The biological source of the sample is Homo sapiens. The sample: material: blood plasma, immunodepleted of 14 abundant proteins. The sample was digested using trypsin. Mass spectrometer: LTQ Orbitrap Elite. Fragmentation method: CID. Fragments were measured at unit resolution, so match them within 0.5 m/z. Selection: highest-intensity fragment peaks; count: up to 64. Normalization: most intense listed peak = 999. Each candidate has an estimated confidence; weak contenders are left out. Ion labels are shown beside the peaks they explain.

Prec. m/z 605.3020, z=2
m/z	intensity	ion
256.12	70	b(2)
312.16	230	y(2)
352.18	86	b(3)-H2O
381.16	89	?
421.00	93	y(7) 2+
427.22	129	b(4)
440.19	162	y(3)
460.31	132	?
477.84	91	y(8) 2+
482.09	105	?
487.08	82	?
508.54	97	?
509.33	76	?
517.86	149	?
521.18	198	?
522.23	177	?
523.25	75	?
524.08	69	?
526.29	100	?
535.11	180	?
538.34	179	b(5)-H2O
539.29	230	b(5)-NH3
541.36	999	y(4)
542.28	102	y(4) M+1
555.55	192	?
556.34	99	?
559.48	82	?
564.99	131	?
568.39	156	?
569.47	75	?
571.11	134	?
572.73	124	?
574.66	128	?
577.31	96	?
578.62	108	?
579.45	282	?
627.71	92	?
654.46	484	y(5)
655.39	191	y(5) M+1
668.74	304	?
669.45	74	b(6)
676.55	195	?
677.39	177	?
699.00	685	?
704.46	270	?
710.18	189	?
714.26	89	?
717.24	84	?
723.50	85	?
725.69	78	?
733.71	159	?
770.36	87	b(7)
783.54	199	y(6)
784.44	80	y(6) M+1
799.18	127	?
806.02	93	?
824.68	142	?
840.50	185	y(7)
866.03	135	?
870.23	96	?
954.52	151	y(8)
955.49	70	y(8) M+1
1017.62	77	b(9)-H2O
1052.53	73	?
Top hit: (+27.99)-LNNGEITQHR (prob. 0.90)
PTMs: formylation on the N-terminus; Precursor error: -0.3 ppm; Intensity explained: 39%; Backbone bonds with an ion: 7 of 9; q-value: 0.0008; Taxon: Homo sapiens; Neutral mass: 1208.589 Da; Order not fixed by the main ion series: L1-N2, H9-R10